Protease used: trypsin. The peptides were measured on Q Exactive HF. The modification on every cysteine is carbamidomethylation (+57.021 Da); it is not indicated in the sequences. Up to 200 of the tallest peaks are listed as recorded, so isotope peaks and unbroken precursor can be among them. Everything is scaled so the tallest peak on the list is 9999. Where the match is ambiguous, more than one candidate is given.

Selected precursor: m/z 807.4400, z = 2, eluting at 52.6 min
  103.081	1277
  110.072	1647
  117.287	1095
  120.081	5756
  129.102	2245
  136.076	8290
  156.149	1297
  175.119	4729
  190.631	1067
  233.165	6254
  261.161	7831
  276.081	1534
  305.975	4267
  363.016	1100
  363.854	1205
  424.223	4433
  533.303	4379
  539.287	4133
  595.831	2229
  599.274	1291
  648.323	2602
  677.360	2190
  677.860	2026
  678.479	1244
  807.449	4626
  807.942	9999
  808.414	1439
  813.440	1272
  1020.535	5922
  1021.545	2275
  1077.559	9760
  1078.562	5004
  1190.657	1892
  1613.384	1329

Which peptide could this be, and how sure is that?
FLYLGPFKDSATVR
Match confidence: very high, 99%

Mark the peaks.
- 175.12: y1
- 533.30: y5
- 648.32: y6
- 1020.54: y9
- 1077.56: y10
- 539.29: y10^2
- 1190.66: y11
- 595.83: y11^2
- 677.36: y12^2
- 261.16: b2
- 424.22: b3
- 233.17: a2
- 120.08: F immonium
- 136.08: Y immonium
- 677.86: y12^2 isotope
- 1021.55: y9 isotope
- 1078.56: y10 isotope

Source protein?
Cadherin-6 (CDH6, P55285), residues 358 to 371.

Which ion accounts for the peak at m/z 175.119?
Peak at m/z 175.119, assigned y1: the last residue (R), charge 1+.

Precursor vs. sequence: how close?
Computed m/z 807.4379, giving +2.6 ppm error.